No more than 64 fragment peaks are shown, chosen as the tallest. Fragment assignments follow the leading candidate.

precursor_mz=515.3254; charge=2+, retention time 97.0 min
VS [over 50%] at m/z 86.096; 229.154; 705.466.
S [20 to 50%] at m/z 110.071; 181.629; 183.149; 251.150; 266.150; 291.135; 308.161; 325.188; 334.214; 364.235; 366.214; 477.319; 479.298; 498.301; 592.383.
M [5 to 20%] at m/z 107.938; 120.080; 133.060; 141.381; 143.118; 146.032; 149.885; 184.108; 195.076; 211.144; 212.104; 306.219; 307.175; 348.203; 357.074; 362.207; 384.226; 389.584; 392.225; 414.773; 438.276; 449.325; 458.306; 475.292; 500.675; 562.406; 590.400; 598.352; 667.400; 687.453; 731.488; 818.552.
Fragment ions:
m/z 86.096: imm L/I
m/z 110.071: imm H
m/z 184.108: a2
m/z 195.076: b2-NH3
m/z 211.144: y2-H2O
m/z 212.104: b2
m/z 229.154: y2
m/z 251.150: int. LH
m/z 307.175: b3-H2O
m/z 308.161: b3-NH3
m/z 325.188: b3
m/z 348.203: y3-H2O
m/z 364.235: int. LLH
m/z 366.214: y3
m/z 438.276: b4
m/z 458.306: y8 2+
m/z 477.319: int. LLLH
m/z 479.298: y4
m/z 592.383: y5
m/z 687.453: int. PILLLH
m/z 705.466: y6
m/z 818.552: y7
ID: NPILLLHPL [0.99]
Modifications: none
Elemental formula: C50H84N12O11
Calculated monoisotopic mass: 1028.6383 Da
Intensity explained: 64%
Backbone bonds with an ion: 7 of 8
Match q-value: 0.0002
Cleavage: one end was not made by the enzyme

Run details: This sample is of Arabidopsis thaliana origin. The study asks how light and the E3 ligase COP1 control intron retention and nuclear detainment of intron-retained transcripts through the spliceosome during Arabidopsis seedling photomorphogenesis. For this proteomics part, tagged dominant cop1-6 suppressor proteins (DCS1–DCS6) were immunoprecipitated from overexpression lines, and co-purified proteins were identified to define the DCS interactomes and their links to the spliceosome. Sample details: genotype: DCS2 overexpression (YFP tag); treatment: immunoprecipitation bait DCS2 (YFP tag). Proteolytic enzyme: trypsin. Instrument and fragmentation method: Orbitrap Fusion, HCD.